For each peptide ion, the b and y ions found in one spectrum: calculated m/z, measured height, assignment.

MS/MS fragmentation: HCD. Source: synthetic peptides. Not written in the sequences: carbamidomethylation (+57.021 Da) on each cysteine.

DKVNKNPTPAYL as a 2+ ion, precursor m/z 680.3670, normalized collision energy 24
'614.82': 1.00 "b11++"; '463.26': 0.90 "y4+"; '897.48': 0.56 "b8+"; '533.29': 0.42 "b10++";
'295.17': 0.40 "y2+"; '244.13': 0.26 "b2+"; '1017.54': 0.24 "y9+"; '1116.60': 0.21 "y10+";
'343.20': 0.21 "b3+"; '661.36': 0.19 "y6+"; '585.34': 0.19 "b5+"; '1065.57': 0.18 "b10+";
'699.38': 0.17 "b6+"; '622.85': 0.16 "y11++"; '775.40': 0.14 "y7+"; '903.49': 0.08 "y8+";
'457.24': 0.07 "b4+"; '497.77': 0.06 "b9++"; '564.30': 0.06 "y5+"; '449.24': 0.04 "b8++";
'796.43': 0.02 "b7+"; '132.10': 0.02 "y1+"; '366.20': 0.02 "y3+"; '1228.63': 0.01 "b11+";
'558.81': 0.01 "y10++"

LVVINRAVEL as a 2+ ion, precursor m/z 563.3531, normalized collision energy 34
'913.55': 1.00 "y8+"; '213.16': 0.62 "b2+"; '814.48': 0.45 "y7+"; '701.39': 0.26 "y6+";
'865.56': 0.11 "b8+"; '312.23': 0.10 "b3+"; '1012.61': 0.09 "y9+"; '132.10': 0.09 "y1+";
'766.49': 0.07 "b7+"; '994.60': 0.06 "b9+"; '695.46': 0.03 "b6+"; '261.14': 0.03 "y2+";
'587.35': 0.03 "y5+"; '348.23': 0.01 "b6++"; '383.75': 0.01 "b7++"; '360.21': 0.01 "y3+";
'425.31': 0.01 "b4+"

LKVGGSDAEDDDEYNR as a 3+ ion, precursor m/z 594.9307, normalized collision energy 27
'452.23': 1.00 "y3+"; '926.35': 0.94 "y7+"; '696.29': 0.79 "y5+"; '581.27': 0.68 "y4+";
'811.32': 0.62 "y6+"; '728.39': 0.52 "b8+"; '657.36': 0.38 "b7+"; '242.19': 0.32 "b2+";
'857.44': 0.31 "b9+"; '289.16': 0.31 "y2+"; '1055.39': 0.18 "y8+"; '486.74': 0.16 "b10++";
'601.76': 0.16 "b12++"; '972.46': 0.14 "b10+"; '429.22': 0.12 "b9++"; '175.12': 0.12 "y1+";
'341.25': 0.10 "b3+"; '329.18': 0.10 "b7++"; '544.25': 0.10 "b11++"; '771.30': 0.09 "y14++";
'1202.52': 0.09 "b12+"; '1087.49': 0.08 "b11+"; '364.70': 0.07 "b8++"; '835.35': 0.06 "y15++";
'542.33': 0.06 "b6+"; '348.65': 0.06 "y5++"; '463.68': 0.05 "y7++"; '666.28': 0.05 "b13++";
'1331.56': 0.04 "b13+"; '406.16': 0.04 "y6++"; '398.28': 0.03 "b4+"; '455.30': 0.03 "b5+";
'1126.43': 0.03 "y9+"; '721.77': 0.03 "y13++"; '528.20': 0.02 "y8++"; '563.72': 0.02 "y9++";
'226.62': 0.02 "y3++"; '1241.46': 0.01 "y10+"; '291.14': 0.01 "y4++"; '747.82': 0.01 "b14++"

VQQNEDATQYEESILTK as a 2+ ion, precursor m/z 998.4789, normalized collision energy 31
'228.13': 1.00 "b2+"; '982.51': 0.60 "y8+"; '361.24': 0.59 "y3+"; '248.16': 0.52 "y2+";
'1211.62': 0.47 "y10+"; '561.36': 0.44 "y5+"; '1397.68': 0.39 "y12+"; '819.45': 0.37 "y7+";
'1282.65': 0.29 "y11+"; '1110.57': 0.29 "y9+"; '690.40': 0.27 "y6+"; '1640.77': 0.25 "y14+";
'356.19': 0.25 "b3+"; '147.11': 0.23 "y1+"; '474.33': 0.16 "y4+"; '1768.82': 0.14 "y15+";
'599.28': 0.11 "b5+"; '470.24': 0.09 "b4+"; '714.31': 0.09 "b6+"

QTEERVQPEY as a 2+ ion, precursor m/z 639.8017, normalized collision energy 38
'408.18': 1.00 "y3+"; '871.43': 0.77 "b7+"; '743.37': 0.72 "b6+"; '1049.49': 0.71 "y8+";
'182.08': 0.64 "y1+"; '644.30': 0.37 "b5+"; '920.45': 0.36 "y7+"; '1150.54': 0.35 "y9+";
'791.40': 0.18 "y6+"; '311.12': 0.15 "y2+"; '230.11': 0.13 "b2+"; '549.26': 0.12 "b9++";
'1097.52': 0.10 "b9+"; '372.19': 0.04 "b6++"; '359.16': 0.03 "b3+"; '488.20': 0.03 "b4+"

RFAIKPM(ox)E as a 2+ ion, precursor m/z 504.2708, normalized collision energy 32
'616.39': 1.00 "b5+"; '392.15': 0.55 "y3+"; '488.30': 0.20 "b4+"; '357.23': 0.20 "b6++";
'295.10': 0.10 "y2+"; '520.24': 0.05 "y4+"; '430.74': 0.04 "b7++"; '375.21': 0.04 "b3+";
'148.06': 0.02 "y1+"; '851.43': 0.02 "y7+"; '704.36': 0.01 "y6+"; '713.45': 0.01 "b6+";
'304.18': 0.01 "b2+"; '633.33': 0.01 "y5+"

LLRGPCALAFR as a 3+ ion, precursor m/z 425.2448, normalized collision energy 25
'580.82': 1.00 "y10++"; '393.22': 0.90 "y3+"; '524.28': 0.76 "y9++"; '506.31': 0.59 "y4+";
'577.35': 0.50 "y5+"; '768.42': 0.37 "b7+"; '322.19': 0.20 "y2+"; '384.71': 0.19 "b7++";
'349.19': 0.14 "b6++"; '697.38': 0.10 "b6+"; '175.12': 0.09 "y1+"; '253.66': 0.08 "y4++";
'737.38': 0.07 "y6+"; '440.30': 0.05 "b4+"; '227.18': 0.04 "b2+"; '383.28': 0.04 "b3+";
'441.25': 0.03 "b8++"; '269.18': 0.02 "b5++"; '881.50': 0.02 "b8+"; '197.12': 0.02 "y3++";
'417.72': 0.02 "y7++"; '891.45': 0.01 "y8+"; '446.23': 0.01 "y8++"; '220.65': 0.01 "b4++";
'289.18': 0.01 "y5++"; '537.35': 0.01 "b5+"; '476.77': 0.01 "b9++"; '192.14': 0.01 "b3++";
'834.43': 0.01 "y7+"; '550.31': 0.01 "b10++"; '952.54': 0.01 "b9+"; '369.19': 0.01 "y6++"